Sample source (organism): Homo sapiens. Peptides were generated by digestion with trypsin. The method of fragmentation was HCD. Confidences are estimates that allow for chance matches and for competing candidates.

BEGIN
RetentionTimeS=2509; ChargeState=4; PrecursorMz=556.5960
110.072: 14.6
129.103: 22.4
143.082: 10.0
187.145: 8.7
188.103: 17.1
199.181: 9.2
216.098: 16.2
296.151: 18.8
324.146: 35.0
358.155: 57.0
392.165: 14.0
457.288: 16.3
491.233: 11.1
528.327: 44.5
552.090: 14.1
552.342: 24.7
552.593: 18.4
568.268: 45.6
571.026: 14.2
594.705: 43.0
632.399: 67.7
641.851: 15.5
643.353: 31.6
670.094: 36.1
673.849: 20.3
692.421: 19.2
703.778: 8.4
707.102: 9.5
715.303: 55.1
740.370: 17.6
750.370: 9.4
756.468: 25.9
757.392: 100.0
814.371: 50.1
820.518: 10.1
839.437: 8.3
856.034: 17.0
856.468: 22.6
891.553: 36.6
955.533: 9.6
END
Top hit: NTIIAAKKVLRLEEREVLK, probability 0.90
Molecular formula: C99H179N29O28 | Theoretical neutral mass: 2222.3474 Da | Precursor mass error: +3.3 ppm | Bonds covered: 8 of 18 | Source protein: Bifunctional methylenetetrahydrofolate dehydrogenase/cyclohydrolase, mitochondrial (MTHFD2, P13995) | Protein positions: 323-341 | Organism: Homo sapiens | Stretches of unproven order: V9-K19
Fragment ions: y1-H2O = 129.103 | a2 = 188.103 | b2 = 216.098 | prec-H2O++++ = 552.090 | prec-NH3++++ = 552.342 | prec-NH3++++ isotope = 552.593 | y14+++ = 571.026 | y15+++ = 594.705 | y16+++ = 632.399 | y17+++ = 670.094 | y11++ = 692.421 | y18+++ = 703.778 | y12++ = 756.468 | y13++ = 820.518 | y14++ = 856.034 | y15++ = 891.553